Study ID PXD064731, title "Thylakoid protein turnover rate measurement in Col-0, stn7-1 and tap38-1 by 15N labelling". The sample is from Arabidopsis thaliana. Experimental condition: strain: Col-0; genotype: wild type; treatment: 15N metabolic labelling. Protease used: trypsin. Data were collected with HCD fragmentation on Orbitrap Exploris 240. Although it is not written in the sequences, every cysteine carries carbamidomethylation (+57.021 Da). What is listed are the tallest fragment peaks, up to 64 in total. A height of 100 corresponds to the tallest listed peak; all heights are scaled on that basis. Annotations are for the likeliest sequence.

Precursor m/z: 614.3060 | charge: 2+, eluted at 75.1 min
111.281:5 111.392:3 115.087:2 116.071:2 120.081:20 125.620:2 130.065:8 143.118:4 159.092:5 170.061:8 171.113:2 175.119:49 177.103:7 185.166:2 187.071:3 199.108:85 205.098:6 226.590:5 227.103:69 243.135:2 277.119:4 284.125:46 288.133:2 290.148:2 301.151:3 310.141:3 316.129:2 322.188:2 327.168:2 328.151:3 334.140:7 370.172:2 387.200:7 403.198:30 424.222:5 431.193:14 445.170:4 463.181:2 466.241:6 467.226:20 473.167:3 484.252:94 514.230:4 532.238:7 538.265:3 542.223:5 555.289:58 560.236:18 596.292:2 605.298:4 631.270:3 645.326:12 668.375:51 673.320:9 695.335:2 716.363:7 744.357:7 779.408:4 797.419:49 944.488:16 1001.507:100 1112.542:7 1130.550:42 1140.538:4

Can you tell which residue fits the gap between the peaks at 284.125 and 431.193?
The separation is 147.068, consistent with phenylalanine (F) at residue mass 147.068.

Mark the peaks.
mz,ion
175.119,y1
290.148,y2
387.200,y3
484.252,y4
555.289,y5
668.375,y6
797.419,y7
944.488,y8
1001.507,y9
1130.550,y10
227.103,b2
284.125,b3
431.193,b4
560.236,b5
673.320,b6
744.357,b7
370.172,y3-NH3
466.241,y4-H2O
467.226,y4-NH3
538.265,y5-NH3
779.408,y7-H2O
1112.542,y10-H2O
542.223,b5-H2O
199.108,a2
403.198,a4
532.238,a5
645.326,a6
716.363,a7
605.298,prec-H2O++
177.103,int GF-CO
187.071,int EG
205.098,int GF
243.135,int EL
277.119,int FE
310.141,int PPD
316.129,int EGF-H2O
334.140,int EGF
463.181,int EGFE
120.081,imm. F

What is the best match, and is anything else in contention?
PEGFELAPPDR
Certainty: 99%
Other possibilities: nothing close

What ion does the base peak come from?
m/z 1001.507: y9, the last 9 residues (GFELAPPDR), charge 1+.

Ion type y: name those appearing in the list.
y1, y2, y3, y4, y5, y6, y7, y8, y9 and y10.